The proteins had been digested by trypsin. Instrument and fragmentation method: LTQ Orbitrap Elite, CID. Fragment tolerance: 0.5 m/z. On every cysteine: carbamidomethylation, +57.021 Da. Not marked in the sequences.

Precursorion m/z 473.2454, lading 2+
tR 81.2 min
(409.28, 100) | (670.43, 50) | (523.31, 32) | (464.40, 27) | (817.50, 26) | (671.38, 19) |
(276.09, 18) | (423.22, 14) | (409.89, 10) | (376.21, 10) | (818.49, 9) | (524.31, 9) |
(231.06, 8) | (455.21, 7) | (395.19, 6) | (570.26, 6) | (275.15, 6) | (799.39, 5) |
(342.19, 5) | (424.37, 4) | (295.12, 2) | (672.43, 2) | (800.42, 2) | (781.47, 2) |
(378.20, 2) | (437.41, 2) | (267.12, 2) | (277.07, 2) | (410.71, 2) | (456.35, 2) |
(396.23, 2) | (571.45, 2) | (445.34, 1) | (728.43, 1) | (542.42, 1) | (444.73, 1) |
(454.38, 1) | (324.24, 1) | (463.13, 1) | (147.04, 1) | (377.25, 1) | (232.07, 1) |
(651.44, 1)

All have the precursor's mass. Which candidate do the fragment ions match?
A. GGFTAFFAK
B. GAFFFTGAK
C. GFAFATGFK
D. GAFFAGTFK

Option B. Matched b and y ions by option: 5 for A, 13 for B, 7 for C and 10 for D.

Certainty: 0.99
Interpreted peaks: y7++ (409.28) | y6+ (670.43) | y5+ (523.31) | parent-H2O++ (464.40) | y7+ (817.50) | b6+ (671.38) | b3+ (276.09) | b4+ (423.22) | y4+ (376.21) | y7+ isotope (818.49) | y5+ isotope (524.31) | a4+ (395.19) | b5+ (570.26) | y3+ (275.15) | b4+ isotope (424.37) | b6+ isotope (672.43) | b8-H2O+ (781.47) | b5+ isotope (571.45) | y4+ isotope (377.25)